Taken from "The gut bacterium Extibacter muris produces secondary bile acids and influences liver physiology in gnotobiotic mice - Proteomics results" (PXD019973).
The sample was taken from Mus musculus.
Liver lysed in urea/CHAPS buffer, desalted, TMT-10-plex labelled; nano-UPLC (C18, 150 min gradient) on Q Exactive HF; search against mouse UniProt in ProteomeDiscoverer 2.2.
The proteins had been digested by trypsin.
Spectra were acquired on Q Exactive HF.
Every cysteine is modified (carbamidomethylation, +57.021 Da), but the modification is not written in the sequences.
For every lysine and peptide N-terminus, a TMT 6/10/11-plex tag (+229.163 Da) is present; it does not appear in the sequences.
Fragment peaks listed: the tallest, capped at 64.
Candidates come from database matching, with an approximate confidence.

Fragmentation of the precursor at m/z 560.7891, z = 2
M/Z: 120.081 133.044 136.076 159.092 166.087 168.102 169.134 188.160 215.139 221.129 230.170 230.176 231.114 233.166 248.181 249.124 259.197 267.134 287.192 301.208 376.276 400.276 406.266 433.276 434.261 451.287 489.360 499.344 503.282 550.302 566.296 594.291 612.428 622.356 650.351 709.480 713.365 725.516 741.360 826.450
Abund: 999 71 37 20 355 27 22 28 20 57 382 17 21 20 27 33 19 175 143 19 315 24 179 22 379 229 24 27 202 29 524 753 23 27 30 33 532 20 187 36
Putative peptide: GFCFITF
Estimated confidence: very strong, 98%
Runners-up: none found
Mods: only the fixed ones; Elemental formula: C52[13C]4H78N9[15N]O12S; Calculated mass: 1119.5626 Da; Mass error: +0.9 ppm; Intensity explained: 78%; Backbone bonds with an ion: 6 of 6; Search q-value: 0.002; Measured neutral mass: 1119.564 Da; Peptide ends: one end was not made by the enzyme
Marked peaks: 120.081 (imm. F), 133.044 (imm. C(cam)), 166.087 (y1+), 215.139 (int IT), 230.170 (tag ion), 249.124 (y2-H2O+), 259.197 (a1+), 267.134 (y2+), 287.192 (b1+), 406.266 (a2+), 434.261 (b2+), 566.296 (a3+), 594.291 (b3+), 713.365 (a4+), 741.360 (b4+)